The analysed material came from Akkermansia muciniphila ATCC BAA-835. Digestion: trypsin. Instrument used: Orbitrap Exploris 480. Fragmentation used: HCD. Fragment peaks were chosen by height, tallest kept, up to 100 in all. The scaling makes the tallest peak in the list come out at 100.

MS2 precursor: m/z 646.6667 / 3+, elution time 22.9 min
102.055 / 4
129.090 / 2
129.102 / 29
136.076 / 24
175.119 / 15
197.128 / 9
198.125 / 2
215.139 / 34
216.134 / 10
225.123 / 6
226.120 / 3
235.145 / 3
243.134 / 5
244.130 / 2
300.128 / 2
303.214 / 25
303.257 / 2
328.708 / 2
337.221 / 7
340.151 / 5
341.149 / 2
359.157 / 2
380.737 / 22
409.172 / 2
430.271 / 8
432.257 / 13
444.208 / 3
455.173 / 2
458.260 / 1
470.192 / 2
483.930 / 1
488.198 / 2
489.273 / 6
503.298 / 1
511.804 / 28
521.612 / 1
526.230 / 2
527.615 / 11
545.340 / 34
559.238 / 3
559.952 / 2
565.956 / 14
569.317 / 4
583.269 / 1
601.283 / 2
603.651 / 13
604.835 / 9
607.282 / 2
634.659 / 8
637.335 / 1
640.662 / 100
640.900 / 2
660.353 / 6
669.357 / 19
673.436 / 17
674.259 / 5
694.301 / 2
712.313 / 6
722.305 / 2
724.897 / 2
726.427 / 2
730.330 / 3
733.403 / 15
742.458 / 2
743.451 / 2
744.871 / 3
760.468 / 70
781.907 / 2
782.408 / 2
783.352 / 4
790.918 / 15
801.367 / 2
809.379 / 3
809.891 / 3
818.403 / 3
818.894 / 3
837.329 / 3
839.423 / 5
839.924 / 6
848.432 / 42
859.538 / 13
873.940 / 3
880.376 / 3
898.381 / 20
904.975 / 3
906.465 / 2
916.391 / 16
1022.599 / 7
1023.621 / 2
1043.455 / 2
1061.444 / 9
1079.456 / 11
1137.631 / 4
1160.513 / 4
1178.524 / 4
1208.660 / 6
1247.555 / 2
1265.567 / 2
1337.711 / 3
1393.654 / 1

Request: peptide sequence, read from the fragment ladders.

Taking the precursor at m/z 646.6667 with its charge of 3+, we get a neutral mass of 1936.978 Da.

y ions read from the C-terminal end; the starting point is water plus a proton (19.018):
y1 175.119: +156.101 = R
y2 303.214: +128.095 = K
y3 432.257: +129.043 = E
y4 545.340: +113.083 = L/I
y5 673.436: +128.096 = K
y6 760.468: +87.032 = S
y7 859.538: +99.070 = V
y8 1022.599: +163.061 = Y
y9 1137.631: +115.032 = D
y10 1208.660: +71.029 = A
y11 1337.711: +129.051 = E
Whole peptide (MH+) minus the last y ion: 600.27 = a gap of unknown composition

The b series is read from the N-terminus and starts from a proton (1.007):
b2 243.134: +242.127 = a gap that may be E + L/I, or K + N (this step gives no order)
b? 601.283: +358.149 = a gap of unknown composition
b? 730.330: +129.047 = E
b? 801.367: +71.037 = A
b? 916.391: +115.024 = D
b? 1079.456: +163.065 = Y
b? 1178.524: +99.068 = V
b? 1393.654: +215.130 = a gap that may be K + S (this step gives no order)

Result: (242.127 Da)(358.149 Da)EADYVSKLEKR, incomplete where a mass is shown. L stands for leucine or isoleucine, which have the same mass.

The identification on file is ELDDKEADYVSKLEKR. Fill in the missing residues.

242.127 Da is EL, whose residues add up to 242.127.
358.149 Da is DDK, whose residues add up to 358.149.
The peptide's calculated mass is 1936.974 Da.

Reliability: 0.99
Assignments:
175.12,y1
303.21,y2
432.26,y3
545.34,y4
673.44,y5
337.22,y5^2
760.47,y6
380.74,y6^2
859.54,y7
430.27,y7^2
1022.60,y8
511.80,y8^2
1137.63,y9
569.32,y9^2
1208.66,y10
604.84,y10^2
1337.71,y11
669.36,y11^2
733.40,y12^2
790.92,y13^2
527.62,y13^3
848.43,y14^2
565.96,y14^3
904.98,y15^2
603.65,y15^3
243.13,b2
601.28,b5
730.33,b6
801.37,b7
916.39,b8
1079.46,b9
1178.52,b10
1393.65,b12
328.71,y5-NH3^2
742.46,y6-H2O
660.35,y11-H2O^2
724.90,y12-NH3^2
781.91,y13-H2O^2
782.41,y13-NH3^2
839.42,y14-H2O^2
839.92,y14-NH3^2
225.12,b2-H2O
340.15,b3-H2O
455.17,b4-H2O
583.27,b5-H2O
712.31,b6-H2O
783.35,b7-H2O
898.38,b8-H2O
1061.44,b9-H2O
1160.51,b10-H2O
1247.56,b11-H2O
744.87,b13-H2O^2
809.38,b14-H2O^2
102.06,a1
215.14,a2
640.66,prec-H2O^3
198.13,internal SK-H2O
216.13,internal SK
244.13,internal DK
359.16,internal DDK
444.21,internal DKEA
458.26,internal SKLE
488.20,internal DDKE
136.08,imm(Y)